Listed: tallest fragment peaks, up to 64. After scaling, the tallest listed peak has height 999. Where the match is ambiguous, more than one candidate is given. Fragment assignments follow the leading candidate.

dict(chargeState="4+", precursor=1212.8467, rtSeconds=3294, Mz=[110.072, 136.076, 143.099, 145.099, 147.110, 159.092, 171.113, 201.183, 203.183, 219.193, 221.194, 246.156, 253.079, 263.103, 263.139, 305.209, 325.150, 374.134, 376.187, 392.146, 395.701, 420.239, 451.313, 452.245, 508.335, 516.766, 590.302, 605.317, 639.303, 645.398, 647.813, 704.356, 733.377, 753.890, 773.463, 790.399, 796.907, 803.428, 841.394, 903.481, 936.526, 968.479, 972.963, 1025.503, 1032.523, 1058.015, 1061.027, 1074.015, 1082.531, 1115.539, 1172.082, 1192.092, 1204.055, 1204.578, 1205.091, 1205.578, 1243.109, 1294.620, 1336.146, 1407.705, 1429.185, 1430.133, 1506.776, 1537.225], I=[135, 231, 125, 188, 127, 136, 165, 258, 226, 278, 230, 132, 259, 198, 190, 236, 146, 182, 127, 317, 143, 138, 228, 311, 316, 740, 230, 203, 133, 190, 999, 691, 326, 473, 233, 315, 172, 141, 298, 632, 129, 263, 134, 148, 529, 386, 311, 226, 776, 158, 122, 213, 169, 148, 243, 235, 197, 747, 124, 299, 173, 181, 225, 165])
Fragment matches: {"y1+ +K[iTRAQ8plex]": 451.313, "y2+ +G": 508.335, "y3+ +H": 645.398, "y5+ +GA": 773.463, "y6+ +Y": 936.526, "y14++": 972.963, "y16++ +GL": 1058.015, "y17++ +D": 1115.539, "y18++ +I": 1172.082, "y20++ +AA": 1243.109, "y22++ +AD": 1336.146, "y24++ +GE": 1429.185, "y26++ +TD": 1537.225, "b3+ +[iTRAQ8plex]-GNE": 605.317, "b4+ +Q": 733.377, "b5+ +G": 790.399, "b6+ +L": 903.481, "b7+ +E": 1032.523, "b9+ +FD": 1294.620, "b10+ +L": 1407.705, "b11+ +V": 1506.776, "y2-NH3++": 246.156, "internal-EFD-H2O": 374.134, "internal-FDL": 376.187, "internal-EFD": 392.146, "imm H": 110.072, "imm Y": 136.076}
Leading candidate: [iTRAQ8plex]-GNEQGLEFDLVVAVTDGEADAAIDGLHENTEFNHYGAHGK[iTRAQ8plex]
Reliability: 0.99
Calculated mass: 4847.3524 Da | Precursor error: +1.1 ppm | Explained intensity: 41% | Neutral mass: 4847.358 Da

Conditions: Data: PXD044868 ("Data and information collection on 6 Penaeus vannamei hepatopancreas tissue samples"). The sample was prepared from Penaeus vannamei. enzyme=trypsin. Note that the instrument was Q Exactive HF.